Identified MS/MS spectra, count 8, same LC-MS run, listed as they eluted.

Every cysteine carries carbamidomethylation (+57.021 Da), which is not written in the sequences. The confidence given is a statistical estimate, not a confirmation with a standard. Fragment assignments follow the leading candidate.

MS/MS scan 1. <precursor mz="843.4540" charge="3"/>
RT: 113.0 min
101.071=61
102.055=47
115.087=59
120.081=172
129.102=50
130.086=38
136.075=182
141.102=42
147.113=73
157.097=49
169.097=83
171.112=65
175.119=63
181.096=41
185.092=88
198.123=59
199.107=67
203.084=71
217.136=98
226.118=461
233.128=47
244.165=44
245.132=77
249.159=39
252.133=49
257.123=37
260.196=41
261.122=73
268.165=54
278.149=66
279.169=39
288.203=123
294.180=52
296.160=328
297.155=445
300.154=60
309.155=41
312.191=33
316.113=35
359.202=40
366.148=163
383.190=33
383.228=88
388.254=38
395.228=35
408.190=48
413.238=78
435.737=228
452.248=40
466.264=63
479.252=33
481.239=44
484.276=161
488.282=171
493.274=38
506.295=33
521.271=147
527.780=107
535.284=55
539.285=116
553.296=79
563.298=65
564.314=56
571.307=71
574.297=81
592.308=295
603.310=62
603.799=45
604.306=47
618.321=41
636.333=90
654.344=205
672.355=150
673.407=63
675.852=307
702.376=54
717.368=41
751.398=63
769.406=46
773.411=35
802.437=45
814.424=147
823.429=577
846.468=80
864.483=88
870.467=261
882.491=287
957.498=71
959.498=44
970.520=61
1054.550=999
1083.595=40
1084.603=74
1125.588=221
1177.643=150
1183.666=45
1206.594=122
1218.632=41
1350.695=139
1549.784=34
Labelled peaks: y1 at 175.12 | y2 at 288.20 | y4 at 488.28 | y5 at 603.31 | y6 at 702.38 | y7 at 773.41 | y8 at 870.47 | y8++ at 435.74 | y9 at 957.50 | y9++ at 479.25 | y10 at 1054.55 | y10++ at 527.78 | y11 at 1125.59 | y11++ at 563.30 | y13 at 1350.70 | y13++ at 675.85 | y16++ at 823.43 | b2 at 199.11 | b3 at 300.15 | b4 at 413.24 | b5 at 484.28 | b6 at 571.31 | b7 at 672.36 | b8 at 769.41 | b9 at 882.49 | b12 at 1177.64 | y12-H2O++ at 618.32 | y14-H2O++ at 717.37 | y16-H2O++ at 814.42 | b2-H2O at 181.10 | b4-H2O at 395.23 | b5-H2O at 466.26 | b6-H2O at 553.30 | b7-H2O at 654.34 | b8-H2O at 751.40 | b9-H2O at 864.48 | a2 at 171.11 | int. AP-CO at 141.10 | int. PS-CO at 157.10 | int. AP at 169.10 | int. PS at 185.09 | int. PQ-CO at 198.12 | int. PQ at 226.12 | int. PAV at 268.17 | int. PPT-H2O at 278.15 | int. PTL-H2O at 294.18 | int. PPT at 296.16 | int. PQA at 297.16 | int. PTL at 312.19 | int. DAE at 316.11 | int. PAVD at 383.19 | int. PTLA at 383.23 | int. PSPAV at 452.25 | int. PQAPS at 481.24 | int. PIPPT at 506.30 | int. PPTPQ at 521.27 | int. PPTPQA at 592.31 | immonium Q at 101.07 | immonium E at 102.06
Hits:
#1 TPTLASTPIPPTPQAPSPAVDAEIR picked at isotope +1	fairly confident
Organism: Homo sapiens
Observed mass: 2527.340 Da (M+1 peak)

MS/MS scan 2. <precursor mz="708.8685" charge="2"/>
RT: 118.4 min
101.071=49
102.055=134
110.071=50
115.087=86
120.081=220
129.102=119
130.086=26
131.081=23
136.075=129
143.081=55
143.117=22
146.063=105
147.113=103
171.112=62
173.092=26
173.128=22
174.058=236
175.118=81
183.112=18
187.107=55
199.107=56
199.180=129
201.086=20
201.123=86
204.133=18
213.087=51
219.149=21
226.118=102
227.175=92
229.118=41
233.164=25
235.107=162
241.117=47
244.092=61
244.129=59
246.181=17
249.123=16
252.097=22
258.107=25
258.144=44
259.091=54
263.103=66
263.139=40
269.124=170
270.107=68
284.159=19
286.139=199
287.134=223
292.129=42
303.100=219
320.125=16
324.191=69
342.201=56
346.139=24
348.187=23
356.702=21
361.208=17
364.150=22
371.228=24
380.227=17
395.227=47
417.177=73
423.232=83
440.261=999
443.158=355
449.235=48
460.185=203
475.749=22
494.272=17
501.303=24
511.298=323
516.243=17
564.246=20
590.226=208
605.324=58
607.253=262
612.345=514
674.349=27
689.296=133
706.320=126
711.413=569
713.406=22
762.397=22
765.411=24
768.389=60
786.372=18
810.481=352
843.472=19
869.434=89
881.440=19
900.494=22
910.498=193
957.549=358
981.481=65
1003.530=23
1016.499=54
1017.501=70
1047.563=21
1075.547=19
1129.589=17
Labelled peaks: y1 at 175.12 | y4 at 440.26 | y5 at 511.30 | y6 at 612.35 | y7 at 711.41 | y8 at 810.48 | y9 at 957.55 | y4-NH3 at 423.23 | y5-NH3 at 494.27 | int. VVTA at 371.23 | immonium E at 102.06 | immonium F at 120.08
Hits:
#1 [Carbamyl]-MERFVVTAPPAR	fairly confident
Mass error: -8.4 ppm
Organism: Homo sapiens
Observed mass: 1415.722 Da

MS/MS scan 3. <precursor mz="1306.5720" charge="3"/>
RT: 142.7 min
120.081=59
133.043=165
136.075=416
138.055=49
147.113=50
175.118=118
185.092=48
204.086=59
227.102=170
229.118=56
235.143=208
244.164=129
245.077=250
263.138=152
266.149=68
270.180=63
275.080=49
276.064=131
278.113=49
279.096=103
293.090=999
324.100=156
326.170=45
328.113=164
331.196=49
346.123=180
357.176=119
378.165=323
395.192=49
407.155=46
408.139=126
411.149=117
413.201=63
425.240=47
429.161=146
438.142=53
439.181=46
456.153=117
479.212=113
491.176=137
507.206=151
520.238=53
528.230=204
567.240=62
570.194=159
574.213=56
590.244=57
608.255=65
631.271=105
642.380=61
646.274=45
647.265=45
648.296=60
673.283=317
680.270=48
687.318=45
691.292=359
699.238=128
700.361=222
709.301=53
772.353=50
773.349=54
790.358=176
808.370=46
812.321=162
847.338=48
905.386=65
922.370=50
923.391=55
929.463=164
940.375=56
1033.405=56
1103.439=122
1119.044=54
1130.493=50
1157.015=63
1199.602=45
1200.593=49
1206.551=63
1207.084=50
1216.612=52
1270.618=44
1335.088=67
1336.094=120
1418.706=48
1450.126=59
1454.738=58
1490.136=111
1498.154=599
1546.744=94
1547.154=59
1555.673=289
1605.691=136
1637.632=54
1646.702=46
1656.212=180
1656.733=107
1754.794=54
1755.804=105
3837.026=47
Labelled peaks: y1 at 147.11 | y2 at 244.16 | y3 at 331.20 | y10 at 1199.60 | y13 at 1546.74 | y23++ at 1335.09 | y26++ at 1498.15 | y27++ at 1555.67 | b2 at 263.14 | b3 at 378.17 | b4 at 507.21 | b5 at 608.26 | b6 at 709.30 | b7 at 808.37 | b8 at 923.39 | y27-NH3++ at 1547.15 | y29-H2O++ at 1646.70 | b5-H2O at 590.24 | b6-H2O at 691.29 | b7-H2O at 790.36 | b8-H2O at 905.39 | a2 at 235.14 | a4 at 479.21 | int. DET-H2O at 328.11 | int. DET at 346.12 | int. YDE at 408.14 | int. TVDP at 413.20 | immonium F at 120.08 | immonium Y at 136.08
Hits:
#1 VYDETTVDPNDEEVAYDEATDEFASYFNKQTSPK	fairly confident
Mass error: -0.5 ppm
Organism: Homo sapiens
Observed mass: 3916.694 Da

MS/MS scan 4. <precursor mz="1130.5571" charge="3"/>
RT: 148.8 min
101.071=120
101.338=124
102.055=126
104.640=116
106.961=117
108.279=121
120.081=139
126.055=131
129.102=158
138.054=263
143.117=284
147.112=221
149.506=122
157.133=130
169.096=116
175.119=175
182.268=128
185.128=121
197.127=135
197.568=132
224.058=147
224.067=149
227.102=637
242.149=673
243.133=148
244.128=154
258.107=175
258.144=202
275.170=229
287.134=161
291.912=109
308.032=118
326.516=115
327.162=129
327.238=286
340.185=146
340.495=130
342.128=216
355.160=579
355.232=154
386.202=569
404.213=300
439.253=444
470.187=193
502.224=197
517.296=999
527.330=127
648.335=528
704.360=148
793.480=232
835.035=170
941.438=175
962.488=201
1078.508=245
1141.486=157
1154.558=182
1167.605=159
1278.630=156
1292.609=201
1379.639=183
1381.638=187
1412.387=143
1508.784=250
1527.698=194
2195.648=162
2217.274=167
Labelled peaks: y1 at 147.11 | y2 at 275.17 | y3 at 404.21 | y4 at 517.30 | y5 at 648.34 | y8 at 962.49 | y11 at 1292.61 | y12 at 1379.64 | b2 at 185.13 | b3 at 242.15 | b4 at 355.23 | b8 at 793.48 | b15 at 1508.78 | y1-H2O at 129.10 | y2-NH3 at 258.14 | y3-H2O at 386.20 | a2 at 157.13 | a4 at 327.24 | int. SQA at 287.13 | int. IPE at 340.19 | int. DPE at 342.13 | int. PEQ at 355.16 | int. PELV at 439.25 | int. DPEQ at 470.19 | int. PEQF at 502.22 | immonium Q at 101.07 | immonium E at 102.06 | immonium F at 120.08
Hits:
#1 ALGIPELVSQSQAVDPEQFSSQDSNIMLEQK picked at isotope +1	fairly confident
Organism: Homo sapiens
Observed mass: 3388.649 Da (M+1 peak)

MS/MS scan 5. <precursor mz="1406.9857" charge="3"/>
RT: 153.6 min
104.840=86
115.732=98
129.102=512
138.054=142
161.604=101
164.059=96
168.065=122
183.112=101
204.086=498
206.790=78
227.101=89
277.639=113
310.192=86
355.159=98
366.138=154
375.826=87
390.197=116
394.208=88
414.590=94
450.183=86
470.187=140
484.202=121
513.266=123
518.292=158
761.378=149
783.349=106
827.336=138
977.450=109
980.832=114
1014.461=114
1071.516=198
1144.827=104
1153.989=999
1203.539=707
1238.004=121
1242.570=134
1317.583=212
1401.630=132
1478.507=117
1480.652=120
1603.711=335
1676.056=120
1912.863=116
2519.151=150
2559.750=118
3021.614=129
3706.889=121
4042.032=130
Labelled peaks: y3 at 390.20 | y4 at 518.29 | y6 at 761.38 | y8 at 977.45 | y10 at 1203.54 | y11 at 1317.58 | y12 at 1480.65 | y19++ at 1153.99 | b9 at 1014.46 | b11 at 1242.57 | y1-H2O at 129.10 | b4-H2O at 484.20 | b7-H2O at 783.35 | int. PEQ at 355.16 | int. PEQD at 470.19
Hits:
#1 EEKDGELNVLDDILTEVPEQDDELYNPESEQDKNEK	fairly confident
Mass error: +5.1 ppm
Organism: Homo sapiens
Observed mass: 4217.935 Da

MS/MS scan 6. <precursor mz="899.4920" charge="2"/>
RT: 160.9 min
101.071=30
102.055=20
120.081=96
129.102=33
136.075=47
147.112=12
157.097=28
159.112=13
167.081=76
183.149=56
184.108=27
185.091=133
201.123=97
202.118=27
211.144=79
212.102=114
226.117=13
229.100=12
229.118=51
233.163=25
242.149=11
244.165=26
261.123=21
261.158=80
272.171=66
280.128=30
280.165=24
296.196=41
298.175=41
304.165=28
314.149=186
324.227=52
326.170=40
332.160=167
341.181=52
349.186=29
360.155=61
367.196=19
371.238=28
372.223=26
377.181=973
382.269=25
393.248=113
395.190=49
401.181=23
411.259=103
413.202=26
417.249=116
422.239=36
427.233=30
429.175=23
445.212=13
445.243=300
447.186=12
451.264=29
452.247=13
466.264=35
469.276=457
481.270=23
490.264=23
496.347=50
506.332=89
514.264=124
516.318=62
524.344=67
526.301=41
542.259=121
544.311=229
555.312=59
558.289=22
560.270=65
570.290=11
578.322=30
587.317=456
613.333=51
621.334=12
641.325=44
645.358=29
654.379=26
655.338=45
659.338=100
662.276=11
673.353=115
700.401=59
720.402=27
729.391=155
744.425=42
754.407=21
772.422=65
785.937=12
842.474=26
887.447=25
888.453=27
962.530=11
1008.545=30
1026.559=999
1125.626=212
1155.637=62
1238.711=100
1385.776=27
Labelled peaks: y1 at 147.11 | y3 at 372.22 | y4 at 469.28 | y6 at 729.39 | y7 at 842.47 | y9 at 1026.56 | y10 at 1125.63 | y11 at 1238.71 | y12 at 1385.78 | b2 at 229.12 | b3 at 326.17 | b4 at 413.20 | b5 at 560.27 | b6 at 673.35 | b7 at 772.42 | y1-H2O at 129.10 | y4-H2O at 451.26 | y4-NH3 at 452.25 | y9-H2O at 1008.55 | b4-H2O at 395.19 | b5-H2O at 542.26 | b6-H2O at 655.34 | b7-H2O at 754.41 | a2 at 201.12 | a3 at 298.18 | a6 at 645.36 | a7 at 744.43 | int. PSF-H2O at 314.15 | int. PSF at 332.16 | int. LPSF at 445.24 | int. PSFLV at 544.31 | int. PSLPY at 558.29 | immonium Q at 101.07 | immonium F at 120.08 | immonium Y at 136.08
Hits:
#1 DLPSFLVPSLPYPPQK	confident
Mass error: -1.0 ppm
Organism: Homo sapiens
Observed mass: 1796.969 Da

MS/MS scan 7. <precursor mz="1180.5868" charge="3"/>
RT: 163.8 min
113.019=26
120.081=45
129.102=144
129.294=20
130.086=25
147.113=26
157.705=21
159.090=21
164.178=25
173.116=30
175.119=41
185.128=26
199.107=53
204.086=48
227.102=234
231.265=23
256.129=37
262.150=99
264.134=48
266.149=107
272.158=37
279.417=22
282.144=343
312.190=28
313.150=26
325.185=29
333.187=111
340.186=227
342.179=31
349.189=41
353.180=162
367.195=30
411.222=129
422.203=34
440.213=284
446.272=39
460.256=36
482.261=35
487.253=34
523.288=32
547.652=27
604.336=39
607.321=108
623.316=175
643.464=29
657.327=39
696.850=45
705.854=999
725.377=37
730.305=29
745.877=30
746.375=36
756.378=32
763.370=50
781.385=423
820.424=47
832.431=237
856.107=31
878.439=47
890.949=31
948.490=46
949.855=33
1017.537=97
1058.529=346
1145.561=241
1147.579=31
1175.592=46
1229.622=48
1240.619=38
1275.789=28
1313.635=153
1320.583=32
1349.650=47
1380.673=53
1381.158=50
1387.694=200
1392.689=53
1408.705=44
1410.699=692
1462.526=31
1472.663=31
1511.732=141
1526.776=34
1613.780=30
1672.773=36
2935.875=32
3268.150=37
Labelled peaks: y1 at 175.12 | y2 at 262.15 | y3 at 333.19 | y4 at 446.27 | y6 at 604.34 | y8 at 832.43 | y10 at 1058.53 | y11 at 1145.56 | y13 at 1313.64 | y13++ at 657.33 | y14 at 1410.70 | y14++ at 705.85 | y15++ at 756.38 | b3 at 256.13 | b4 at 353.18 | b5 at 440.21 | b8 at 781.39 | b9 at 878.44 | b14 at 1387.69 | y14-H2O at 1392.69 | y14-H2O++ at 696.85 | b5-H2O at 422.20 | b8-H2O at 763.37 | a4 at 325.19 | int. LA at 185.13 | int. TP at 199.11 | int. PE at 227.10 | int. PPS-H2O at 264.13 | int. APP at 266.15 | int. SAL at 272.16 | int. PPS at 282.14 | int. PEL at 340.19 | int. PPF at 342.18 | int. TPPA at 367.20 | int. PELA at 411.22 | int. PPPPA at 460.26 | int. PELAA at 482.26 | int. FPEL at 487.25 | int. PPPPAF at 607.32 | int. PPSPPF at 623.32 | immonium F at 120.08
Hits:
#1 SAPPSPPFPPPPAFPELAACTPPASPEPMSALASR	confident
Mass error: +3.4 ppm
Organism: Homo sapiens
Observed mass: 3538.739 Da

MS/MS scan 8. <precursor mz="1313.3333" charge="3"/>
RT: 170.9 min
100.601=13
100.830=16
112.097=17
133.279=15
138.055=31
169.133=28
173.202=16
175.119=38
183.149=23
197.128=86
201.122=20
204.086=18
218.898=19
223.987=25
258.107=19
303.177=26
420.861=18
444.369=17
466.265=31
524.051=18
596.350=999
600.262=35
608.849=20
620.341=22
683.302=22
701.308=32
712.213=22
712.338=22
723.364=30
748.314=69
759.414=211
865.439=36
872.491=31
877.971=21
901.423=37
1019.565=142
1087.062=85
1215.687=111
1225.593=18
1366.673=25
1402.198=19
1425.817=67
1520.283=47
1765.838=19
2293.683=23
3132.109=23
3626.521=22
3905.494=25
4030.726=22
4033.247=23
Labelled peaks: y1 at 175.12 | y2 at 303.18 | y5 at 596.35 | y6 at 759.41 | y7 at 872.49 | y8 at 1019.57 | y10 at 1215.69 | y12 at 1425.82 | y19++ at 1087.06 | b2 at 201.12 | b9 at 901.42 | b14 at 1366.67 | b18 at 1765.84 | b5-H2O at 466.27 | int. VP-CO at 169.13 | int. VP at 197.13 | int. QE at 258.11 | int. PVSSND at 600.26 | int. PVFLY at 620.34
Hits:
#1 TVPVSSNDTPPSALQEAAPLTSSM[Oxidation]DPLPVFLYPPVQR	fairly confident
Mass error: -1.0 ppm
Organism: Homo sapiens
Observed mass: 3936.978 Da

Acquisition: Biological source: Homo sapiens. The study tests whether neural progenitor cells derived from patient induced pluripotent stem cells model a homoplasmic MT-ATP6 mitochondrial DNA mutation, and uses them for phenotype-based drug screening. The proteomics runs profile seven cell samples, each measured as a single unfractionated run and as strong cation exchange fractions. Experimental condition: method: strong cation exchange fractionation; extract: strong cation exchange peptide fraction; fraction: SCX fraction 3. enzyme=trypsin. Fragmentation was carried out by HCD.